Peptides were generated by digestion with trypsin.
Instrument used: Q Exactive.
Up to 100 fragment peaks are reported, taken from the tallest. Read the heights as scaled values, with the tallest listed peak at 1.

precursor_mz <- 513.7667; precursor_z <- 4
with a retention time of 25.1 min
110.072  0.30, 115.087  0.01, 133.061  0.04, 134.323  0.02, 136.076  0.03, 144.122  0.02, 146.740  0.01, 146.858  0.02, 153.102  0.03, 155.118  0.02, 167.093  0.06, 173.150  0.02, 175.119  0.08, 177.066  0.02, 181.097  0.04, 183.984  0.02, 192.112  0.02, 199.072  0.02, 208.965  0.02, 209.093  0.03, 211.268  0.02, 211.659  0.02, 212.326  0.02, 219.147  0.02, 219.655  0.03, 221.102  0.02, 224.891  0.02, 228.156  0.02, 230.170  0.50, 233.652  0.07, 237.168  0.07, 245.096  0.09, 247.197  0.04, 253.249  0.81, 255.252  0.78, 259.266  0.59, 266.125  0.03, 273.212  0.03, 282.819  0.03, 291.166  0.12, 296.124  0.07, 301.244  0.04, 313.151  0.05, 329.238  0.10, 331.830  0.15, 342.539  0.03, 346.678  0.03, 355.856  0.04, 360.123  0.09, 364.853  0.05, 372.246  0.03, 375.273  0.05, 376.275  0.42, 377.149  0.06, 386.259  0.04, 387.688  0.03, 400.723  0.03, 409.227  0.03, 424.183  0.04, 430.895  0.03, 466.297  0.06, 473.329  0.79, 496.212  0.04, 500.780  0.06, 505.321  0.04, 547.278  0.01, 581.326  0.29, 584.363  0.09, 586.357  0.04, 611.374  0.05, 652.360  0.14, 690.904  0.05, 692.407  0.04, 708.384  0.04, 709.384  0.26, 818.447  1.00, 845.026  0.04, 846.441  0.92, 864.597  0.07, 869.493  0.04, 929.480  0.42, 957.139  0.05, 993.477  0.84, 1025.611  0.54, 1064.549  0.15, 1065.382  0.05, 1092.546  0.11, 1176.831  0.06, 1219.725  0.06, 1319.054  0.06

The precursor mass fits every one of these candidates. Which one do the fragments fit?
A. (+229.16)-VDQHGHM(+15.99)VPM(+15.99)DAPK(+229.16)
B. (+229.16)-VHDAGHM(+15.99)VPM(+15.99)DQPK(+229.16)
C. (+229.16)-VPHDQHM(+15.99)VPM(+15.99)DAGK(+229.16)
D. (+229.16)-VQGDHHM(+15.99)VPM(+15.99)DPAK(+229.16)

Answer B: (+229.16)-VHDAGHM(+15.99)VPM(+15.99)DQPK(+229.16). b and y ions matched to peaks: 5 for A, 16 for B, 2 for C and 2 for D.

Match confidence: very strong
Ions assigned:
| m/z | ion |
|---|---|
| 376.275 | y1 +K(+229.16) |
| 473.329 | y2 +P |
| 237.168 | y2++ |
| 329.238 | b1 +(+229.16)-V |
| 466.297 | b2 +H |
| 233.652 | b2++ |
| 581.326 | b3 +D |
| 291.166 | b3++ |
| 652.360 | b4 +A |
| 709.384 | b5 +G |
| 846.441 | b6 +H |
| 282.819 | b6+++ |
| 993.477 | b7 +M(+15.99) |
| 331.830 | b7+++ |
| 1092.546 | b8 +V |
| 364.853 | b8+++ |
| 584.363 | y3-NH3 |
| 929.480 | b7-CH4SO |
| 301.244 | a1 |
| 818.447 | a6 |
| 1064.549 | a8 |
| 245.096 | internal PM(+15.99) |
| 266.125 | internal AGH |
| 360.123 | internal PM(+15.99)D |
| 110.072 | imm H |
| 230.170 | intact tag |